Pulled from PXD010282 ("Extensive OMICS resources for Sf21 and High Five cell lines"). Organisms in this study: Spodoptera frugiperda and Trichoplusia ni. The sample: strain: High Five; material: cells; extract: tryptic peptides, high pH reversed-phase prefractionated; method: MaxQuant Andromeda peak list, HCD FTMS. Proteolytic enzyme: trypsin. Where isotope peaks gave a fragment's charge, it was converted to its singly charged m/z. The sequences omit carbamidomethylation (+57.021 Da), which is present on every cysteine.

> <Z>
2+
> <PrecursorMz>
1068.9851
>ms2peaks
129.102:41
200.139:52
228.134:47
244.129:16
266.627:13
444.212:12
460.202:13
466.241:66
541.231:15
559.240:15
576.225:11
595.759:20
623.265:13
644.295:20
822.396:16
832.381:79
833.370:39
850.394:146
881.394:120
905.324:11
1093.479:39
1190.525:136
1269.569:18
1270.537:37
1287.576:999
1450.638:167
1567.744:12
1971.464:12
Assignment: NIDTDKYPPPDNWDYQR (confidence 99%)
Mods: none
Molecular formula: C95H133N25O32
Theoretical neutral mass: 2135.9548 Da
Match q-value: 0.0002
Source protein: Flap endonuclease 1 (LOC113494318, A0A7E5VJE0)
Residues: 262-278
Protein's organism: Trichoplusia ni
Residues whose order the peaks leave open: N1-I2, D3-T4, P10-D11, N12-D14, Y15-R17
Fragment annotation: y3 = 466.241, y6 = 881.394, y8 = 1093.479, y9 = 1190.525, y9(2+) = 595.759, y10 = 1287.576, y10(2+) = 644.295, y11 = 1450.638, b2 = 228.134, b4 = 444.212, b5 = 559.240, b7 = 850.394, y10-H2O = 1269.569, y10-NH3 = 1270.537, b5-H2O = 541.231, b7-H2O = 832.381, b7-NH3 = 833.370, a2 = 200.139, a7 = 822.396, int(DK) = 244.129, int(DTDK) = 460.202